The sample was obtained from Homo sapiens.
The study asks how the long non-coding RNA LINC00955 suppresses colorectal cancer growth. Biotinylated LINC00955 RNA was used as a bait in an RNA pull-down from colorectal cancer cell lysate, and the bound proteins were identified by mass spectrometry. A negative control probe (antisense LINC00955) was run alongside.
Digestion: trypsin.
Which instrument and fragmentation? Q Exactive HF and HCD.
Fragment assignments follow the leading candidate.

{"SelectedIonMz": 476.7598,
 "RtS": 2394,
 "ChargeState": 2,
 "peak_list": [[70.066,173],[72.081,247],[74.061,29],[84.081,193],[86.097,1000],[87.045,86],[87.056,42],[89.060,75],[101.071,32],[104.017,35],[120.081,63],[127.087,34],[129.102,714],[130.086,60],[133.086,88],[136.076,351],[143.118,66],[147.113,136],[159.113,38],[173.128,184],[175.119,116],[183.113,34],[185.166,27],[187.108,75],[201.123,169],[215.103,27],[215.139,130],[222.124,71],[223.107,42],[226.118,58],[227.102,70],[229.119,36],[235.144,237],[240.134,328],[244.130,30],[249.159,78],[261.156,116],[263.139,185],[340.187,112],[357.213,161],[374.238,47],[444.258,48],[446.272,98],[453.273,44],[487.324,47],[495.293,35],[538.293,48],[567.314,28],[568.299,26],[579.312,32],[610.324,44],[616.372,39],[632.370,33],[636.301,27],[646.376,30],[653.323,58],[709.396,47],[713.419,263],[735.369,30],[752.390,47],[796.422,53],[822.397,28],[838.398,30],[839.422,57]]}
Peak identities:
84.081,imm. K-NH3
129.102,y1-H2O
130.086,y1-NH3
136.076,imm. Y
147.113,y1
201.123,y2-NH3
226.118,b2-H2O
227.102,b2-NH3
244.130,b2
709.396,y6
735.369,b6
Possible identities:
#1 KDAEKYAK [good]
PTMs: none; Elemental formula: C42H69N11O14; Theoretical neutral mass: 951.5025 Da; Explained intensity: 27%; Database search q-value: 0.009; Protein: Heat shock protein 75 kDa, mitochondrial (TRAP1, Q12931); Residues: 432-439; Taxon: Homo sapiens